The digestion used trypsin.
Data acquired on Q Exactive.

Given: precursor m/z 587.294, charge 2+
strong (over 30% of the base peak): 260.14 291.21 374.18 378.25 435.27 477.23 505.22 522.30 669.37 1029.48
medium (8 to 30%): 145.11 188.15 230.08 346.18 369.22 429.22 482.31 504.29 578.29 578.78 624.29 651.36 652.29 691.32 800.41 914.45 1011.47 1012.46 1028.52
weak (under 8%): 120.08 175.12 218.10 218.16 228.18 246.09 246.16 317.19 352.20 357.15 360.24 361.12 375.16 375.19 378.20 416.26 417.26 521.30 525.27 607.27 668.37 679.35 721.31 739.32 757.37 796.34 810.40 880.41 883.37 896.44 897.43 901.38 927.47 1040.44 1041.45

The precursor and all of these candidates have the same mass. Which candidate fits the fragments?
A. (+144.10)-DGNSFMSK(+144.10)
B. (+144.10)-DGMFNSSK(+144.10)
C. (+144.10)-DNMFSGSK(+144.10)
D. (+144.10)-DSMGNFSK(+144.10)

The answer is C.

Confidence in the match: 99%
Peak annotations:
m/z 120.08: Imm-F
m/z 145.11: tag ion
m/z 218.10: int. NM-CO
m/z 246.09: int. NM
m/z 260.14: b1
m/z 291.21: y1
m/z 346.18: a2
m/z 357.15: b2-NH3
m/z 360.24: y2-H2O
m/z 374.18: b2
m/z 378.25: y2
m/z 417.26: y3-H2O
m/z 435.27: y3
m/z 477.23: a3
m/z 504.29: y4-H2O
m/z 505.22: b3
m/z 522.30: y4
m/z 578.29: p-H2O++
m/z 578.78: p-NH3++
m/z 624.29: a4
m/z 651.36: y5-H2O
m/z 652.29: b4
m/z 669.37: y5
m/z 721.31: b5-H2O
m/z 739.32: b5
m/z 796.34: b6
m/z 800.41: y6
m/z 883.37: b7
m/z 896.44: y7-H2O
m/z 897.43: y7-NH3
m/z 914.45: y7